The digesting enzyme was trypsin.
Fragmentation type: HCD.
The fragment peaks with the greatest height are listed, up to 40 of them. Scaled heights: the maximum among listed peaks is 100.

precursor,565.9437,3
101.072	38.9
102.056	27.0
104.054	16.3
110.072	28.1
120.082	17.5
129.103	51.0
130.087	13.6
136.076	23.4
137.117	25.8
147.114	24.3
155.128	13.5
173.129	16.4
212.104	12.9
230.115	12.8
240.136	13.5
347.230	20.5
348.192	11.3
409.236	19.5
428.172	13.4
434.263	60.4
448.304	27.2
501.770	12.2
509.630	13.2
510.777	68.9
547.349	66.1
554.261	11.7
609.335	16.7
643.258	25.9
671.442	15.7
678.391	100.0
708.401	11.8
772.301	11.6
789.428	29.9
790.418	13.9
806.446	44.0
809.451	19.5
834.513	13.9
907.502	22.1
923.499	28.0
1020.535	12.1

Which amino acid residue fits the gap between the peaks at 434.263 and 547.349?
The match is leucine or isoleucine (L/I): gap 113.086, residue mass 113.084.

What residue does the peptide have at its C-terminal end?
It is lysine (K).

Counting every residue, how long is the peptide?
Residue count: 14.

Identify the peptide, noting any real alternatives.
QKC(+57.02)QDETQMISSLK
Assignment confidence: 0.99

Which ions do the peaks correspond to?
678.391 = y6 | 547.349 = y5 | 434.263 = y4 | 129.103 = y1-18 | 806.446 = y7 | 101.072 = a1 | 789.428 = y7-17 | 102.056 = E immonium | 643.258 = b5-17 | 147.114 = y1 | 907.502 = y8 | 347.230 = y3 | 120.082 = b2-18^2 | 104.054 = M immonium | 130.087 = y1-17 | 240.136 = b2-17 | 212.104 = internal TQ-18 | 230.115 = internal TQ | 772.301 = b6-17

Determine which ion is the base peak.
The ion y6 accounts for m/z 678.391: the last 6 residues (MISSLK), charge 1+.

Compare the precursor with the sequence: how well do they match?
The expected m/z is 565.9395, making the error +7.4 ppm.